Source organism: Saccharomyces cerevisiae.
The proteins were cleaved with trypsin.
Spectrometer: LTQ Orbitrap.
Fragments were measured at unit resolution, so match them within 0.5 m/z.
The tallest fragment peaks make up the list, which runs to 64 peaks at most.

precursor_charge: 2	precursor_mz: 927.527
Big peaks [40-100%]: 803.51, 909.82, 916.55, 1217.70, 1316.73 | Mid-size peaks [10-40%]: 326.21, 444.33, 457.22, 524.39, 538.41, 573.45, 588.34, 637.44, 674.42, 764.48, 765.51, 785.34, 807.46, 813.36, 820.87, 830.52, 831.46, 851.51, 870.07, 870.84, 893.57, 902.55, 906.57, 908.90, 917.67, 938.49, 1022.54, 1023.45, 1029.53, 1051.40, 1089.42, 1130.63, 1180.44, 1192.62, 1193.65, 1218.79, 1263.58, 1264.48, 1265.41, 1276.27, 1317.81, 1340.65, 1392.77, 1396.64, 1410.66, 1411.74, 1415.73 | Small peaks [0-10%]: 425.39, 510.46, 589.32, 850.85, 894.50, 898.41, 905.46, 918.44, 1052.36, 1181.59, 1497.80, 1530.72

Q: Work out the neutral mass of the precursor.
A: 1853.039 Da = 2 × (m/z − 1.00728).

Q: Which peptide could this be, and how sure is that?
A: LPLDVVSTILETEPSLK (near certain)

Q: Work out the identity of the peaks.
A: 444.33 y4, 510.46 a5, 538.41 b5, 573.45 y5, 637.44 b6, 674.42 y6, 803.51 y7, 807.46 b8-H2O, 916.55 y8, 917.67 y8 M+1, 938.49 b9, 1029.53 y9, 1130.63 y10, 1217.70 y11, 1218.79 y11 M+1, 1316.73 y12, 1317.81 y12 M+1, 1392.77 b13-H2O, 1415.73 y13, 1530.72 y14

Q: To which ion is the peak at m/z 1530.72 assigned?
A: Ion: y14. m/z: 1530.72. Corresponds to the last 14 residues (DVVSTILETEPSLK), charge 1+.

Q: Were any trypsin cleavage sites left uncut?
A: No.